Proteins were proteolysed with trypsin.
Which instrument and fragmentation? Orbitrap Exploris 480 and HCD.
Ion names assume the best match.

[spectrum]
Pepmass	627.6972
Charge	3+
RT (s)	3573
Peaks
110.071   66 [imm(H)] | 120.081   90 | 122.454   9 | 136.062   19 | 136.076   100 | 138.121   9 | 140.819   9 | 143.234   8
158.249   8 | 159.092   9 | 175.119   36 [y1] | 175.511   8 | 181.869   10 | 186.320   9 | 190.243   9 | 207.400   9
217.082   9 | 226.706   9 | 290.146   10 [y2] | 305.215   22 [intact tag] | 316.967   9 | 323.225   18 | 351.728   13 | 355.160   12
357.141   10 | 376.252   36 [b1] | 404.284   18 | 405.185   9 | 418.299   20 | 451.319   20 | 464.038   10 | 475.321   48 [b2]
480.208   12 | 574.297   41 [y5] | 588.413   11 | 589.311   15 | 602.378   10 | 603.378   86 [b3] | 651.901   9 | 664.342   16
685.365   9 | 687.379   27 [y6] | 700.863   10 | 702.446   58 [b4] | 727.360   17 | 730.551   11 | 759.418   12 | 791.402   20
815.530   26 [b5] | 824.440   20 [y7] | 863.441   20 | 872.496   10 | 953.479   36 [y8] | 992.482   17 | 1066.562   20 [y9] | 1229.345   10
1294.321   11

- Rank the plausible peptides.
  (+304.21)-AVQVLIEHIGNLDR
Confidence: 99%
Other contenders: none

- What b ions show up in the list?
  b1, b2, b3, b4 and b5.

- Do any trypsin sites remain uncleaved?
  Missed cleavages: none.

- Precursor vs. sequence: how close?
  Against the calculated m/z of 627.7008, the error is -5.7 ppm.

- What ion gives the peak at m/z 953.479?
  The peak at m/z 953.479 is assigned to y8, which represents the last 8 residues (EHIGNLDR), charge 1+.